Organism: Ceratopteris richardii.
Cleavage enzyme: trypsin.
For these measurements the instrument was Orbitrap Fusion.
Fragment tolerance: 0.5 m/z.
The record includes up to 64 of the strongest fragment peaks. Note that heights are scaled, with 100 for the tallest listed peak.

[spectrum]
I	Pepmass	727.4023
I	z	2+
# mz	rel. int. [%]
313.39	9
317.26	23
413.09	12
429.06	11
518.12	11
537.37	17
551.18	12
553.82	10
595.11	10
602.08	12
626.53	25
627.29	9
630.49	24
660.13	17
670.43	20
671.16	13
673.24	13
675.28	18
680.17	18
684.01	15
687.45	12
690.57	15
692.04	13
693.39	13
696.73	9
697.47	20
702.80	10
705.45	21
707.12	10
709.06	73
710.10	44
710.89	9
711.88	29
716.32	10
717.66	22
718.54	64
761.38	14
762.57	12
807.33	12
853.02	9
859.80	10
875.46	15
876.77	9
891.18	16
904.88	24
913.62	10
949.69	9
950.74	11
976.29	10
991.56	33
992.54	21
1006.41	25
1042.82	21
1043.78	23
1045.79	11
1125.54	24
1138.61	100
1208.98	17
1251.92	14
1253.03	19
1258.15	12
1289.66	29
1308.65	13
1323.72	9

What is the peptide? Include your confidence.
- TTIFTEMSILAVK, confident

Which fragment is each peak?
  317.26 y3
  626.53 y11²⁺
  630.49 y6
  675.28 b6-H2O
  693.39 b6
  718.54 precursor-H2O²⁺
  761.38 y7
  991.56 y9
  992.54 y9+i
  1138.61 y10
  1289.66 b12-H2O